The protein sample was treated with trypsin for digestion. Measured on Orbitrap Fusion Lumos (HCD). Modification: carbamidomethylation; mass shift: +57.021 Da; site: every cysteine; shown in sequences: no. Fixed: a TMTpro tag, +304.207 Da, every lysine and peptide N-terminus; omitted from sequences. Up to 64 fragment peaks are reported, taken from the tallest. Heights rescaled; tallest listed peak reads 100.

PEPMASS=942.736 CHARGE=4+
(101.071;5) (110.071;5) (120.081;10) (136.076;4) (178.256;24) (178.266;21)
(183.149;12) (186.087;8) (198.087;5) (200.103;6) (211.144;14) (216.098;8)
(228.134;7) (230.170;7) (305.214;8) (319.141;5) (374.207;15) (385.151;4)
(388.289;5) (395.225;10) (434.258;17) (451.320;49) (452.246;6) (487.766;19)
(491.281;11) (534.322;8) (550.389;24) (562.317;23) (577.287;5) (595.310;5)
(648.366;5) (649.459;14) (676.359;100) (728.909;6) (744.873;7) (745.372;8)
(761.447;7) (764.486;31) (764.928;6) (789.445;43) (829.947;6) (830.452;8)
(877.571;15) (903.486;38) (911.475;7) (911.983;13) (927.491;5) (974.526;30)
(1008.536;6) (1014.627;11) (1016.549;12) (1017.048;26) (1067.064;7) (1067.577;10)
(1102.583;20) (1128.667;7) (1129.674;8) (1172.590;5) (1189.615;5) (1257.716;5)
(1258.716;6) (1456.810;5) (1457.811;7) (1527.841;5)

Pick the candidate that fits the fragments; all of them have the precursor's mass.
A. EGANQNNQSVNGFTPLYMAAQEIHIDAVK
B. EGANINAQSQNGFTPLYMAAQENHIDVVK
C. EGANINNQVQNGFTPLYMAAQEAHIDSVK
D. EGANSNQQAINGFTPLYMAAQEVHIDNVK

It is B, EGANINAQSQNGFTPLYMAAQENHIDVVK.

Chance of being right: 99%
Ions assigned:
imm(Q): 101.07
imm(H): 110.07
imm(F): 120.08
imm(Y): 136.08
internal PL-CO: 183.15
internal AN: 186.09
internal QS-H2O: 198.09
internal AQ: 200.10
internal PL: 211.14
internal QS: 216.10
internal NI: 228.13
tag ion: 305.21
internal NGF: 319.14
internal PLY: 374.21
b1: 434.26
y1: 451.32
b2: 491.28
a3: 534.32
y2: 550.39
b3: 562.32
a4: 648.37
y3: 649.46
b4: 676.36
y10²⁺: 728.91
a5: 761.45
y4: 764.49
b5: 789.45
y12²⁺: 829.95
y12²⁺ M+1: 830.45
y5: 877.57
b6: 903.49
y13²⁺: 911.48
y13²⁺ M+1: 911.98
b7: 974.53
y6: 1014.63
y15²⁺: 1016.55
y15²⁺ M+1: 1017.05
y16²⁺: 1067.06
b8: 1102.58
y7: 1128.67
y7 M+1: 1129.67
b9-NH3: 1172.59
b9: 1189.62
y8: 1257.72
y8 M+1: 1258.72
y10: 1456.81
y10 M+1: 1457.81
y11: 1527.84